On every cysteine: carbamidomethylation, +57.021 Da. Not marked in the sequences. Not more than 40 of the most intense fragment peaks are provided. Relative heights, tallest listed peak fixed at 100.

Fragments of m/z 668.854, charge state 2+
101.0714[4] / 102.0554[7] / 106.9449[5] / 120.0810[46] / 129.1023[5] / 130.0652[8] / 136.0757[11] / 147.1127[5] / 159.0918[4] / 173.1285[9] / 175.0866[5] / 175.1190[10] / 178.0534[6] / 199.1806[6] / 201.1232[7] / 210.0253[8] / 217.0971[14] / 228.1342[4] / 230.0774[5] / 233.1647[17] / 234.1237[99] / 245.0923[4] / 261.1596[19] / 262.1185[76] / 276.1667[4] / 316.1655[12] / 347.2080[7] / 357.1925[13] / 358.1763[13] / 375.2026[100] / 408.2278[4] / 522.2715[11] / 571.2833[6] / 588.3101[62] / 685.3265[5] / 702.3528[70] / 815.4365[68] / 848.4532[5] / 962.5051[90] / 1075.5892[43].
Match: NFLFINPTNTR
Confidence: 99%
Formula: C61H93N17O17; Calculated mass: 1335.6935 Da; Intensity explained: 86%; Backbone bonds with an ion: 7 of 10; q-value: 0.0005; Source protein: VWFA domain-containing protein (PLOB_00043972, A0ABN8PIT9); Residues: 68-78; Species: Porites lobata; Neutral mass: 1335.693 Da; Cleavage: one end was not made by the enzyme; Order not fixed by the main ion series: N1-F2, P7-N9
Annotation:
b3: 375.2026
a2: 234.1237
y8: 962.5051
b2: 262.1185
y6: 702.3528
y7: 815.4365
y5: 588.3101
immonium F: 120.0810
y9: 1075.5892
int. FL: 261.1596
int. FL-CO: 233.1647
b3-H2O: 357.1925
b3-NH3: 358.1763
b4: 522.2715
y1: 175.1190
a3: 347.2080
y5-NH3: 571.2833
y6-NH3: 685.3265
b2-NH3: 245.0923
y2: 276.1667
int. FLF: 408.2278
int. IN: 228.1342

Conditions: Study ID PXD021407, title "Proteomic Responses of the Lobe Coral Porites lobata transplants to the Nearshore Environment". Sample source (organism): Porites lobata. Conditions of this sample: material: coral fragment; extract: host S9 post-mitochondrial protein fraction, tryptic digest. The protease used was trypsin. The instrument was Q Exactive, and the fragmentation method was HCD.